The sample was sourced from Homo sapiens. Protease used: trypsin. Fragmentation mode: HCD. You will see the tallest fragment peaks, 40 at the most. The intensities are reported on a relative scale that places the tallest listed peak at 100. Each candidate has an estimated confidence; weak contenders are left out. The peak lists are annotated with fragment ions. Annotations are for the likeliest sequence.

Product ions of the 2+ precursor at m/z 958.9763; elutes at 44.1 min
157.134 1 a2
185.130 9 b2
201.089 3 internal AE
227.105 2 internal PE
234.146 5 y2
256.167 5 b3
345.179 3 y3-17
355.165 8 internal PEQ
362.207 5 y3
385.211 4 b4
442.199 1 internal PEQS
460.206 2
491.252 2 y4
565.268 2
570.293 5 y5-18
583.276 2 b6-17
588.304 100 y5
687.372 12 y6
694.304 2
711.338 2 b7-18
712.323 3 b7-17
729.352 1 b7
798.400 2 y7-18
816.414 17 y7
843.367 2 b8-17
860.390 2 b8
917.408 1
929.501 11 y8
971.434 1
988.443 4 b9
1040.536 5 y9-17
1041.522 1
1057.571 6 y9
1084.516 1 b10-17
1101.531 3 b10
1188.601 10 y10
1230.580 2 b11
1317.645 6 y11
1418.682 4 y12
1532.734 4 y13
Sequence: LAAENTEMQIEVPEQSK
Reliability: 99%
Chemical formula: C80H133N21O31S
Mass error: +9.6 ppm
Intensity explained: 96%
Protein: Sorting nexin-31 (SNX31, Q8N9S9)
Location: 383-399
Protein's organism: Homo sapiens
Residues whose order the peaks leave open: L1-A2, S16-K17